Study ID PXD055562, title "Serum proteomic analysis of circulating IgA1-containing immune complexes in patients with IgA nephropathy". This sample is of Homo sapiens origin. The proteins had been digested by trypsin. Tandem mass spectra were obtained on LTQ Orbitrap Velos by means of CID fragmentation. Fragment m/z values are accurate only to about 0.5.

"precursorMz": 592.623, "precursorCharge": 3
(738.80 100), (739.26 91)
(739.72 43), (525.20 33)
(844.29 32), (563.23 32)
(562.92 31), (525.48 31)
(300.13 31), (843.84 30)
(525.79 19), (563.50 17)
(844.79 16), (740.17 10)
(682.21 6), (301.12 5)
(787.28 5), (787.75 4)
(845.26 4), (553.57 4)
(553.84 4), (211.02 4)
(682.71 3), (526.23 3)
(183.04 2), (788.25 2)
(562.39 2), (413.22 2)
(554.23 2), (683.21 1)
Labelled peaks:
300.13 y3
413.22 y4
739.26 b7
682.21 b13++
525.20 b15+++
844.29 b16++
563.23 b16+++
738.80 b14++ or y14++
Peptide: KGDTFSCMVGHEALPLA
Conf.: 90%
Mods: none; Elemental formula: C77H122N20O24S2; Monoisotopic mass: 1774.8382 Da; Backbone bonds with an ion: 5 of 16; Organism: Homo sapiens; Specificity: one end was not made by the enzyme